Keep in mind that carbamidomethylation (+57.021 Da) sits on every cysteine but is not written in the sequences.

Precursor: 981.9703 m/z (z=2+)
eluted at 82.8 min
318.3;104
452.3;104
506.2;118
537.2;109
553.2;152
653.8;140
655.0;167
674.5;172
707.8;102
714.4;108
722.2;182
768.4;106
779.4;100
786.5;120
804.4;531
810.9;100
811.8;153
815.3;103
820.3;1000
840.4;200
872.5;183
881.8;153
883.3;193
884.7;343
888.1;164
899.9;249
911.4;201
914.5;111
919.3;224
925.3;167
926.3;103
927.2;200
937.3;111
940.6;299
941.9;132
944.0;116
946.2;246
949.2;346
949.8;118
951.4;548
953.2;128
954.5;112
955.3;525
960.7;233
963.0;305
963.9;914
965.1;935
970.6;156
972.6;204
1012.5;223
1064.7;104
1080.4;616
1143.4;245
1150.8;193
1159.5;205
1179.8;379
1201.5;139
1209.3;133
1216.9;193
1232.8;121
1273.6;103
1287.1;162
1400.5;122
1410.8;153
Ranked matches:
1. LELDLAEVEM(ox)PGLMACR [55%]
2. LELDLAEVEMPGLM(ox)ACR [40%]
The doubt is over which residue is modified.
Assigned peaks for the first candidate:
537.2  y4
655.0  y11^2 or b6
804.4  y7
883.3  b8
951.4  y8
1012.5  b9
1080.4  y9
1159.5  b10
1179.8  y10

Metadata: Digestion enzyme: trypsin. Frag. method: CID. MS2 resolution: low (0.5 m/z tolerance).